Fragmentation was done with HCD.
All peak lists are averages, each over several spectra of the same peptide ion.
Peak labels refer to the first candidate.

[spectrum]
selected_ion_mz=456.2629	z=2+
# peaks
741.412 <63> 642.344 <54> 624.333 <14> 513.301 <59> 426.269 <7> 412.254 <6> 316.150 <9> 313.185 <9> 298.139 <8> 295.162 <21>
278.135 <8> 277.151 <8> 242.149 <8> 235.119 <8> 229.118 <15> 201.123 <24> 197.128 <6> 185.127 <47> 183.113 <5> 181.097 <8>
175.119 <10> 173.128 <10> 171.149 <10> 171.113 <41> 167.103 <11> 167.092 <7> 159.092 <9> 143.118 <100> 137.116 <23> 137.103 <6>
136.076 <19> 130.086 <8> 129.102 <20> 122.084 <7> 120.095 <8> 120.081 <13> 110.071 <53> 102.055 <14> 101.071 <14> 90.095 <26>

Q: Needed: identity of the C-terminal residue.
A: That is arginine (R).

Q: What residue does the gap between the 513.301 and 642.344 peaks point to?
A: Gap of 129.043 observed, consistent with residue mass 129.043 for glutamate (E).

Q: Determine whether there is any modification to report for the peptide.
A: Yes, modified as follows: a heavy SILAC label on R8.

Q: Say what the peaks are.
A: y1 +R(+10.01) at 185.127, y2 +Q at 313.185, y3 +I at 426.269, y4 +S at 513.301, y5 +E at 642.344, y6 +V at 741.412, b2 +AV at 171.113, y5-H2O at 624.333, a2 at 143.118, SI-CO internal at 173.128, SI-H2O internal at 183.113, SI internal at 201.123, VE internal at 229.118, IQ internal at 242.149, VES-H2O internal at 298.139, VES internal at 316.150, immonium Q at 101.071, immonium E at 102.055

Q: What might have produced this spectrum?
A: AVVESIQR(+10.01) - confident